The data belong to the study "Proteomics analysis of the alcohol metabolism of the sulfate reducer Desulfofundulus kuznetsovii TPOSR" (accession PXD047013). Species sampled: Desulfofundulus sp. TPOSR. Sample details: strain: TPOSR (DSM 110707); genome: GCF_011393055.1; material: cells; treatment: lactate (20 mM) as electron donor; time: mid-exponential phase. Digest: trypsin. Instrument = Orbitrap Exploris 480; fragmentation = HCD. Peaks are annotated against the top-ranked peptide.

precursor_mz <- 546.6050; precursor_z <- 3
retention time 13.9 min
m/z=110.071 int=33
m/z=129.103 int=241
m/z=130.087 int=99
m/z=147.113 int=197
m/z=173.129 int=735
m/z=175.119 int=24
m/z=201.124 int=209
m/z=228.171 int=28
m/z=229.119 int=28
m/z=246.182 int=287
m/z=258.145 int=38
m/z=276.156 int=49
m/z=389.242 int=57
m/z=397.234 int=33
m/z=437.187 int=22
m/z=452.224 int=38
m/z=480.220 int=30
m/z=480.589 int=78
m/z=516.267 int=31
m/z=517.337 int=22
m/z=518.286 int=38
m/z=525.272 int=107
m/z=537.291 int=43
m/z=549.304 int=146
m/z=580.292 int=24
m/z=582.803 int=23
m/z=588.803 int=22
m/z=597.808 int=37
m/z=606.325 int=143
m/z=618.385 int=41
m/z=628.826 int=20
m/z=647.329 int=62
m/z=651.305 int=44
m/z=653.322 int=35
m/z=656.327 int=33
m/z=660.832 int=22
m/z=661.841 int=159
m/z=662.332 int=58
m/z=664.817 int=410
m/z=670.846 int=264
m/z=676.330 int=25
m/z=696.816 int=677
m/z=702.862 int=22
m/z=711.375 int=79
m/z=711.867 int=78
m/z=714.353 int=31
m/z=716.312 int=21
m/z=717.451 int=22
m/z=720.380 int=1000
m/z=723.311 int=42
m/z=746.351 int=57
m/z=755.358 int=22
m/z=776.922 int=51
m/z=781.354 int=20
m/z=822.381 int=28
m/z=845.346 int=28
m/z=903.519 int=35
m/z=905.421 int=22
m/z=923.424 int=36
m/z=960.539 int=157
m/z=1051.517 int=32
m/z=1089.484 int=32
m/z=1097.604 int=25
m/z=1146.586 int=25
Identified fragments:
129.103  y1-H2O
130.087  y1-NH3
147.113  y1
228.171  y2-H2O
246.182  y2
397.234  y6(2+)
525.272  prec-CH4SO(3+)
696.816  b11(2+)
716.312  b6
746.351  b12(2+)
781.354  b7-CH4SO
845.346  b7
Top candidate: M[Oxidation]RPEGEELRYDVK
Probability correct: 90%
Next best: n/a
Mods: oxidation on M1; Chemical formula: C69H112N20O24S; Precursor error: +3.2 ppm; Intensity explained: 27%; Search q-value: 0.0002; From protein: non-specific serine/threonine protein kinase (SAMN02745219_01301, A0A1M6EVT3); Observed mass: 1636.793 Da; Order not fixed by the main ion series: M1-E6, L8-D11
Likely interfering peptide: SLVENHGGEVTKLEK, charge 3, m/z 547.30; its peaks: b2 201.124, y2 276.156, y3 389.242, y4 517.337, y5 618.385, y6 717.451, y8 903.519, b9 923.424, y9 960.539, y10 1097.604